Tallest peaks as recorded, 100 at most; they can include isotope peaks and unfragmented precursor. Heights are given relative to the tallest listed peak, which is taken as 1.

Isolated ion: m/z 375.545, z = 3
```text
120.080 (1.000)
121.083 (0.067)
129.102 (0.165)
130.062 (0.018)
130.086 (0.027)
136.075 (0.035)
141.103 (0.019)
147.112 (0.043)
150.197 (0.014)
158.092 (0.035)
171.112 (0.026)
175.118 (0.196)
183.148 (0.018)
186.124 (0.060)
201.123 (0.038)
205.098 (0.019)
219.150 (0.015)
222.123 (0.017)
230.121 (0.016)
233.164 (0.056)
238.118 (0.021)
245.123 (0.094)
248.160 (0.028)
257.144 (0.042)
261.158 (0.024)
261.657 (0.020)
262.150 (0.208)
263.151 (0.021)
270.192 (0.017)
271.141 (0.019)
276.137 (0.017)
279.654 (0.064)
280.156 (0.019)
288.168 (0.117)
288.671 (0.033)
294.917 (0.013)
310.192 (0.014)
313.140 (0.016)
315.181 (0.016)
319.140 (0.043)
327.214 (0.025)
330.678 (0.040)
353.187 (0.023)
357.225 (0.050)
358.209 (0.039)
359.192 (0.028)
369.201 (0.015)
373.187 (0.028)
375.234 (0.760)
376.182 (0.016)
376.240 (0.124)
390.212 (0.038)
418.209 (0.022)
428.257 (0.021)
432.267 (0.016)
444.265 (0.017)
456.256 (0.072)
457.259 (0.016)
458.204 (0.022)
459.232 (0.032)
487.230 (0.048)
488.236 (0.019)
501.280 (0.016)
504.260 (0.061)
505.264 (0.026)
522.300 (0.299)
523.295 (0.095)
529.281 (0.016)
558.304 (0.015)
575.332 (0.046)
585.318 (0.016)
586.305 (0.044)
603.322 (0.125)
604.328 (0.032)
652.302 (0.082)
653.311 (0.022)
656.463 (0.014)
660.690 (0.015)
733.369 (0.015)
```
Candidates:
1) GKFGNVFISR (99%)
Modifications: none
Formula: C52H81N15O13
Monoisotopic mass: 1123.6138 Da
Observed mass: 1123.613 Da
Fragment ions:
* 120.080 = immonium F
* 121.083 = immonium F iso1
* 158.092 = y1-17
* 175.118 = y1
* 186.124 = b2
* 201.123 = IS internal
* 205.098 = FG internal
* 233.164 = FI-28 internal
* 245.123 = y2-17
* 261.158 = FI internal
* 262.150 = y2
* 263.151 = y2 iso1
* 271.141 = GNV internal
* 315.181 = b3-18
* 319.140 = FGN internal
* 357.225 = y3-18
* 358.209 = y3-17
* 373.187 = b4-17
* 390.212 = b4
* 418.209 = FGNV internal
* 487.230 = b5-17
* 488.236 = b5-17 iso1
* 504.260 = b5
* 505.264 = b5 iso1
* 522.300 = y4
* 575.332 = a6
* 585.318 = b6-18
* 603.322 = b6
* 604.328 = b6 iso1
* 733.369 = b7-17

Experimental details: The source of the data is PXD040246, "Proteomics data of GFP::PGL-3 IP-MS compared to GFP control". Species of origin: Caenorhabditis elegans. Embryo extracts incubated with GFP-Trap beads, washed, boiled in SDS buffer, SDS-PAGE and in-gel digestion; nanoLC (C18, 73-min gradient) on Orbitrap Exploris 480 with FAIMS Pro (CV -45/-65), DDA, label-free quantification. Conditions of this sample: material: embryos; treatment: heat stress (26 °C); extract: GFP-Trap immunoprecipitation. Digestion was done with trypsin. Spectra were acquired by HCD fragmentation; the instrument was Orbitrap Exploris 480.